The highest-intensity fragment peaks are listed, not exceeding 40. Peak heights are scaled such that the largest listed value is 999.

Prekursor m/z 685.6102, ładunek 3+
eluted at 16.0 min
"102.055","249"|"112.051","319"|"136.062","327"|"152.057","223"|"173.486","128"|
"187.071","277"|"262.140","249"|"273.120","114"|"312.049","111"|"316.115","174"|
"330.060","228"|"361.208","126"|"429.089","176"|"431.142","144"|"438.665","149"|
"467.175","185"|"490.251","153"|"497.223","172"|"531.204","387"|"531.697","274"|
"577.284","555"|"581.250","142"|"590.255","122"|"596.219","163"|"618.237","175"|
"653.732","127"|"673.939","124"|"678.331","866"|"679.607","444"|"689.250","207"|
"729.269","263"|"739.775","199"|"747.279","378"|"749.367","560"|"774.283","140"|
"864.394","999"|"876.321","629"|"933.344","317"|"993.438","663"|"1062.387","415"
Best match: [Carbamidomethyl]-SQEESEEGEEDATSEVDK
Est. probability: 0.75
Observed mass: 2053.809 Da
Annotation: 102.055 -> immonium E; 187.071 -> internal-EG; 262.140 -> y2; 273.120 -> b2; 316.115 -> internal-EEG; 361.208 -> y3; 431.142 -> internal-GEED; 490.251 -> y4; 497.223 -> y9++; 531.204 -> b4; 577.284 -> y5; 581.250 -> y11-H2O++; 590.255 -> y11++; 618.237 -> b5; 678.331 -> y6; 679.607 -> precursor-H2O+++; 729.269 -> b6-H2O; 747.279 -> b6; 749.367 -> y7; 864.394 -> y8; 876.321 -> b7; 933.344 -> b8; 993.438 -> y9; 1062.387 -> b9

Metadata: Sample species: Homo sapiens. Experimental condition: strain: SH-SY5Y; material: conditioned culture medium (secretome); genotype: wild type; medium: serum-free RPMI. Digestion: trypsin. The instrument was Orbitrap Fusion, and the fragmentation method was HCD.